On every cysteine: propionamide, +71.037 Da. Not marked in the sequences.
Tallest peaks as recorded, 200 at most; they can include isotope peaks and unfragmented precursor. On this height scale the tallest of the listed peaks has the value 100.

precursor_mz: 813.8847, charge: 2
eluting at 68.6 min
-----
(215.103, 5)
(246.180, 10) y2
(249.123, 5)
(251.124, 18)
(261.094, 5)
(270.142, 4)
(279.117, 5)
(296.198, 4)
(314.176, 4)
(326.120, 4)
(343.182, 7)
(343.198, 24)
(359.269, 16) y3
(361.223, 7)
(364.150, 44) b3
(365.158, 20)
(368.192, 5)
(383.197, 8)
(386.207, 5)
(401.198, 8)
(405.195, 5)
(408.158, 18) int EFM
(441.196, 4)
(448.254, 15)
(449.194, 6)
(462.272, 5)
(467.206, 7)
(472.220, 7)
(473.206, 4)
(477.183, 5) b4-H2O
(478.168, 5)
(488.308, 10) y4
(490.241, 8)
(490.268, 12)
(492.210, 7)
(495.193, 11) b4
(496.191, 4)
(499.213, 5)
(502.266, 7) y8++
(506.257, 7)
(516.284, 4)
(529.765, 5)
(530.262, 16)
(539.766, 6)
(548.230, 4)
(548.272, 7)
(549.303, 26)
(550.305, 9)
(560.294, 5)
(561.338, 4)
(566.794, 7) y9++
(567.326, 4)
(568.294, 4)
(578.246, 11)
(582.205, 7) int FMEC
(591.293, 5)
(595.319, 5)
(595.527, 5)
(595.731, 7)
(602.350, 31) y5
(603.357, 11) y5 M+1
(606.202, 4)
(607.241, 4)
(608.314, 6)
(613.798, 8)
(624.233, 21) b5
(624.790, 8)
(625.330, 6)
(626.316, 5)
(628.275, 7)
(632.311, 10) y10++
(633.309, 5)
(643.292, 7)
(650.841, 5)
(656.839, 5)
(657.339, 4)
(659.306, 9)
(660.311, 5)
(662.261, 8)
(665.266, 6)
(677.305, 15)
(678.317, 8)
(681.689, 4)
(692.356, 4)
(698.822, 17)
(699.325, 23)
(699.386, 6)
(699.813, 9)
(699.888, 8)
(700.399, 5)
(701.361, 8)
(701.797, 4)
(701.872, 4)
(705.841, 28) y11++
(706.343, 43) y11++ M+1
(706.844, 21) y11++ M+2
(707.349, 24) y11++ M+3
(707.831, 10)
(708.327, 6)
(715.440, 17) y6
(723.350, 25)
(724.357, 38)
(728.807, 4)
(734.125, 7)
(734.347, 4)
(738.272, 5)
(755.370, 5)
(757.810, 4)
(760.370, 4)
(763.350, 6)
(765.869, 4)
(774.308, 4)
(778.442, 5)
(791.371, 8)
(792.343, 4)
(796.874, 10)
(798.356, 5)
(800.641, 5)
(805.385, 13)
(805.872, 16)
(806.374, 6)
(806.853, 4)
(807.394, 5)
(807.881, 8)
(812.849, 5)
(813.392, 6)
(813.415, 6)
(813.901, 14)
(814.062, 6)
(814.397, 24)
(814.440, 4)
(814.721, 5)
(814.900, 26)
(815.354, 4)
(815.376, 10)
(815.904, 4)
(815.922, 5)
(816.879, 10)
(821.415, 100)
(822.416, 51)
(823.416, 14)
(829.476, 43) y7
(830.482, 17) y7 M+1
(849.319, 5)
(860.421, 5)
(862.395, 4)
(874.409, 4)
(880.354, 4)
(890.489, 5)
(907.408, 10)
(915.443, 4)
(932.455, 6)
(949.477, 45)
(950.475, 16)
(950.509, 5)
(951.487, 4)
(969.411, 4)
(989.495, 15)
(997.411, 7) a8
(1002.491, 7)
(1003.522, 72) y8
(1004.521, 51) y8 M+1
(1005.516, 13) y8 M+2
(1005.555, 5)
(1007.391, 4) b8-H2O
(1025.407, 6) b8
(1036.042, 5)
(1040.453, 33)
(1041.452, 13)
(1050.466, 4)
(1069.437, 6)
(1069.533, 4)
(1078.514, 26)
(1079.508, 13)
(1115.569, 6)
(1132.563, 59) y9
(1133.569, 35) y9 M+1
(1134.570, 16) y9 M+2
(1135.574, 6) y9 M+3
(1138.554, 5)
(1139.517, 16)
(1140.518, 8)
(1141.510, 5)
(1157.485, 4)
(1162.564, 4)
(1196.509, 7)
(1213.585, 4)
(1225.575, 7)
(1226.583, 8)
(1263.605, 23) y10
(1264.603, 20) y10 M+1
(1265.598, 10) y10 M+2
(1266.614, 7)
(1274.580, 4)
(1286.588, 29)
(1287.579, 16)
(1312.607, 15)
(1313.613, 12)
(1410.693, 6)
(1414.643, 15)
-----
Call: SEFMECNLNELVK
Confidence: almost certain, 99%
Modified residues: only the fixed ones
Elemental formula: C69H111N17O24S2
Precursor error: +7.3 ppm
Explained intensity: 32%
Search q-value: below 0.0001
From protein: Proteasome subunit alpha type-1 (PSMA1, P25786)
Position in protein: 177-189
Protein's organism: Homo sapiens
Cleavage: one end was not made by the enzyme
Stretches of unproven order: S1-E2, V12-K13

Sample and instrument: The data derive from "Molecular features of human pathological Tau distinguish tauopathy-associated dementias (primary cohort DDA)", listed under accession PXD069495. Organism: Homo sapiens. Experimental condition: material: cerebral cortex; clinical group: chronic traumatic encephalopathy; extract: sarkosyl-insoluble fraction. The protease used was trypsin. Acquired on timsTOF Pro.